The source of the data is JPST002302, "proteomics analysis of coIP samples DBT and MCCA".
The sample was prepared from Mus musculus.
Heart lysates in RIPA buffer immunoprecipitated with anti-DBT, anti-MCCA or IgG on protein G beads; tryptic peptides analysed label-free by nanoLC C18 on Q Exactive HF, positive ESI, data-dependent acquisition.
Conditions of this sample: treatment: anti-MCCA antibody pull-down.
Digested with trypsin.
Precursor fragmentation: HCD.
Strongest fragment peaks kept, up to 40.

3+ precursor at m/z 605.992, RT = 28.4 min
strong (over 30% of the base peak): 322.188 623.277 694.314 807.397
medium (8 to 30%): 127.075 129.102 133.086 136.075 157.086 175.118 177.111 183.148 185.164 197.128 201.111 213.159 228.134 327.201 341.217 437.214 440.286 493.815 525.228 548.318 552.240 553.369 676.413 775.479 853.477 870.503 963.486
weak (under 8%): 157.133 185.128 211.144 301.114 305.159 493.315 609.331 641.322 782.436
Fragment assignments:
m/z 175.118: y1
m/z 322.188: y2
m/z 437.214: y3
m/z 552.240: y4
m/z 623.277: y5
m/z 694.314: y6
m/z 807.397: y7
m/z 963.486: y8
m/z 213.159: b2
m/z 440.286: b4
m/z 553.369: b5
m/z 782.436: b7
m/z 853.477: b8
m/z 305.159: y2-NH3
m/z 185.164: a2
m/z 157.133: internal LA-CO
m/z 185.128: internal LA
m/z 228.134: internal VQ
m/z 301.114: internal DNA
m/z 327.201: internal VVQ
m/z 341.217: internal VQI
Likeliest peptide: LVVQIDNAK[Formyl]LAADDFR
Reliability: fairly confident, 90%
Modified residues: formylation on K9; Backbone bonds with an ion: 12 of 15; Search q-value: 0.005